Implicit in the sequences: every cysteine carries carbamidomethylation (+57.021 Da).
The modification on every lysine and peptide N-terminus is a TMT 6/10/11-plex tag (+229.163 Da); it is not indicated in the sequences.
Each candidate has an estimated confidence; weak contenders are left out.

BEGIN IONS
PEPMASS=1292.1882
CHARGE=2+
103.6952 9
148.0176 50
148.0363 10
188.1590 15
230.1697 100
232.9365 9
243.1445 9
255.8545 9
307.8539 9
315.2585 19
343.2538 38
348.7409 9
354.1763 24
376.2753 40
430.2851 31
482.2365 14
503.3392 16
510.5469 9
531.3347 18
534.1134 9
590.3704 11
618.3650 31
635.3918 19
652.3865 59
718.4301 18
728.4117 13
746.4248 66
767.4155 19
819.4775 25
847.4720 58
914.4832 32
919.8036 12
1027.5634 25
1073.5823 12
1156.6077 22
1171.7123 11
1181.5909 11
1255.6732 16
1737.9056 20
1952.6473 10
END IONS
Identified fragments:
- y1, 376.2753
- y3, 652.3865
- y4, 767.4155
- y5, 914.4832
- y6, 1027.5634
- y7, 1156.6077
- y8, 1255.6732
- b1, 343.2538
- b2, 430.2851
- b3, 531.3347
- b4, 618.3650
- b5, 746.4248
- b6, 847.4720
- b5-18, 728.4117
- a1, 315.2585
- a3, 503.3392
- a4, 590.3704
- a5, 718.4301
- a6, 819.4775
- internal PQQ, 354.1763
- internal PQQQ, 482.2365
- whole tag, 230.1697
Candidate sequences:
1) LSTSQTPQQQVELFDFEK	0.99
Modified residues: only the fixed ones; Calculated monoisotopic mass: 2582.3634 Da; Error: -0.6 ppm; Share of listed intensity explained: 74%; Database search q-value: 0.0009; Protein: Carnitine O-palmitoyltransferase 1, liver isoform (Cpt1a, P97742); Organism: Mus musculus

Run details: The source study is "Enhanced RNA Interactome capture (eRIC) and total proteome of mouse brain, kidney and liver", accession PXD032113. Taxon: Mus musculus. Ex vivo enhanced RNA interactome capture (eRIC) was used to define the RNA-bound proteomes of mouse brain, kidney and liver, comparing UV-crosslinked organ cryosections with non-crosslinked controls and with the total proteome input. Sample details: strain: C57BL/6J; genotype: wild type. Proteins were digested with trypsin. Data acquired on Orbitrap Fusion Lumos.